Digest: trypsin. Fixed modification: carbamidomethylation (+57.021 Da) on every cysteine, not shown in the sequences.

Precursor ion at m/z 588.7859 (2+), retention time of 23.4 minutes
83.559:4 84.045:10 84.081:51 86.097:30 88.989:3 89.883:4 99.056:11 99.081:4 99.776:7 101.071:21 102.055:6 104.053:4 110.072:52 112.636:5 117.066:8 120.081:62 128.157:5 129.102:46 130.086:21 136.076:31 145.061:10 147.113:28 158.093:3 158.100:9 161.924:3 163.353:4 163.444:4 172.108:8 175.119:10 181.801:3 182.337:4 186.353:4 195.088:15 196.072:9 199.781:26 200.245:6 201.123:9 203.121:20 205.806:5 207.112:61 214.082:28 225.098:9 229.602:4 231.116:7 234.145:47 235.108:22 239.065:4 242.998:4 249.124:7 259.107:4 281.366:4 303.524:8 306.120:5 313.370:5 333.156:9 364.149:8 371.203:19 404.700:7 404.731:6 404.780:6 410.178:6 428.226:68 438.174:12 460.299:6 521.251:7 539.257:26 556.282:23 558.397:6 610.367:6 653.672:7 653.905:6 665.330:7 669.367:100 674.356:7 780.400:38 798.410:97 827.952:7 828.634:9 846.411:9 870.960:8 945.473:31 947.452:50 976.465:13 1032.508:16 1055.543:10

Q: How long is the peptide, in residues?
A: The peptide has 11 residues.

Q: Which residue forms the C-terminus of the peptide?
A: K = lysine.

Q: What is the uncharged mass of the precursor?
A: The expression (m/z − 1.00728) × 2 evaluates to 1175.557 Da.

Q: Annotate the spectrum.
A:
- 147.113: y(1)
- 234.145: y(2)
- 371.203: y(3)
- 428.226: y(4)
- 556.282: y(5)
- 669.367: y(6)
- 798.410: y(7)
- 945.473: y(8)
- 1032.508: y(9)
- 145.061: b(2)
- 129.102: y(1)-H2O
- 130.086: y(1)-NH3
- 539.257: y(5)-NH3
- 780.400: y(7)-H2O
- 214.082: b(3)-H2O
- 117.066: a(2)
- 195.088: int(GH)
- 207.112: int(SF-CO)
- 225.098: int(HS)
- 235.108: int(SF)
- 364.149: int(SFE)
- 410.178: int(QGHS)
- 84.045: immonium E-H2O
- 84.081: immonium K-NH3
- 86.097: immonium L/I
- 101.071: immonium Q
- 102.055: immonium E
- 110.072: immonium H
- 120.081: immonium F

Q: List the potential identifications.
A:
  GSSFELQGHSK - 99%

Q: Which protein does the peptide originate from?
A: Putative wd-repeat protein (A0A3Q0KGU6), residues 238 to 248.

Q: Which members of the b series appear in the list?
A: b2.